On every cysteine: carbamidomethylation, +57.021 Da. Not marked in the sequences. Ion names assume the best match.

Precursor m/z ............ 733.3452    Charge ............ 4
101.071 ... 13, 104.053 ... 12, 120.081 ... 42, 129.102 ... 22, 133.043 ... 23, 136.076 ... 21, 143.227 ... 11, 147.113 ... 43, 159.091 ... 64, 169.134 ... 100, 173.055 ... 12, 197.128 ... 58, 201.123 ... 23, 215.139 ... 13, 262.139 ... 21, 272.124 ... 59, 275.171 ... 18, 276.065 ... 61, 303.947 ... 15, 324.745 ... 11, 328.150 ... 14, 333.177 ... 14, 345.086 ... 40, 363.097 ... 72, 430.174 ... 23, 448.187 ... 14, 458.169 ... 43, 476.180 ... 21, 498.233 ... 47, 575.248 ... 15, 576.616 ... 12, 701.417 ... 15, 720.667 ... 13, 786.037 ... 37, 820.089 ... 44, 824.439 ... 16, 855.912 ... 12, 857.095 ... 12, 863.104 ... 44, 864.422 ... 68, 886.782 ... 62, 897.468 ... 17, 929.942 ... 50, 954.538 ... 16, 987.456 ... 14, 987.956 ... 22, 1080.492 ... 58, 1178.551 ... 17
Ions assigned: Q immonium at 101.071, M immonium at 104.053, F immonium at 120.081, y1-H2O+ at 129.102, a1+ at 133.043, Y immonium at 136.076, y1+ at 147.113, W immonium at 159.091, internal VP-CO at 169.134, internal VP at 197.128, internal SL at 201.123, y2+ at 275.171, b2+ at 276.065, b3-H2O+ at 345.086, b3+ at 363.097, a4+ at 448.187, b4-H2O+ at 458.169, b4+ at 476.180, internal PVWD at 498.233, b5+ at 575.248, y14+++ at 576.616, y6+ at 701.417, y17+++ at 720.667, y19+++ at 786.037, y14-NH3++ at 855.912, y14++ at 864.422, y15++ at 929.942, y16++ at 987.456, y16++ iso1 at 987.956, y17++ at 1080.492, y19++ at 1178.551
Possible peptides:
1. CDSLVPVWDMPEHTDYHFALELQK [0.90]
Formula: C132H192N32O40S2
Theoretical neutral mass: 2929.3415 Da
Intensity explained: 73%
Bonds covered: 11 of 23
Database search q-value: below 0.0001
Protein match: DNA polymerase eta (Polh, Q9JJN0)
Protein positions: 619-642
Protein's organism: Mus musculus
Precursor neutral mass: 2929.352 Da
Stretches of unproven order: C1-D2, P6-V7, P11-F18, A19-L22

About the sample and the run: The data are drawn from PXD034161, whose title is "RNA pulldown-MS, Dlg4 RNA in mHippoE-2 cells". Species: Mus musculus. Sample conditions: strain: mHippoE-2; material: hippocampal cell line lysate; extract: RNA pulldown, streptavidin-agarose, biotin elution. Proteolytic enzyme: trypsin. Source instrument: Q Exactive HF.